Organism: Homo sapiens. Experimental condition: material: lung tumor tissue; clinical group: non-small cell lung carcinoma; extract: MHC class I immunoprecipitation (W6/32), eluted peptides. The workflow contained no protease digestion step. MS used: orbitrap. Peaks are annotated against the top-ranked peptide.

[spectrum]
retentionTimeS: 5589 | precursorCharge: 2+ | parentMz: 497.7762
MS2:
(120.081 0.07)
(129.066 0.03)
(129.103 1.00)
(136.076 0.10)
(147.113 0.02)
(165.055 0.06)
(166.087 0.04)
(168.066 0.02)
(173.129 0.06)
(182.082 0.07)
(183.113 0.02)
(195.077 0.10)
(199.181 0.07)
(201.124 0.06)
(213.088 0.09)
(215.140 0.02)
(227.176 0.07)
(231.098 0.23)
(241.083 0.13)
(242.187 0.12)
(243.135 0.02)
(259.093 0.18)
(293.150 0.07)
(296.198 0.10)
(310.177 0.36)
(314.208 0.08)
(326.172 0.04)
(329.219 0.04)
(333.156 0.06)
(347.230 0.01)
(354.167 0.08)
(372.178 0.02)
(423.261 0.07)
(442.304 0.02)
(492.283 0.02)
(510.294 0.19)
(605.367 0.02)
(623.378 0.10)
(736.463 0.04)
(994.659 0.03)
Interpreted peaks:
182.082 y1 +Y
310.177 y2 +K
423.261 y3 +L
510.294 y4 +S
623.378 y5 +L
736.463 y6 +L
259.093 b2 +EE
372.178 b3 +L
293.150 y2-NH3
492.283 y4-H2O
605.367 y5-H2O
241.083 b2-H2O
354.167 b3-H2O
231.098 a2
173.129 internal LS-CO
183.113 internal LS-H2O
199.181 internal LL-CO
201.124 internal LS
215.140 internal EL-CO
227.176 internal LL
242.187 internal LK
243.135 internal EL
296.198 internal LLS-H2O
314.208 internal LLS
329.219 internal SLK
442.304 internal LSLK
136.076 imm. Y
Ranking:
#1 EELLSLKY, almost certain
Mods: none
Share of listed intensity explained: 60%
Bond coverage: 6 of 7
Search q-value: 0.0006
Protein: Protein C-ets-1 (ETS1, P14921)
Organism: Homo sapiens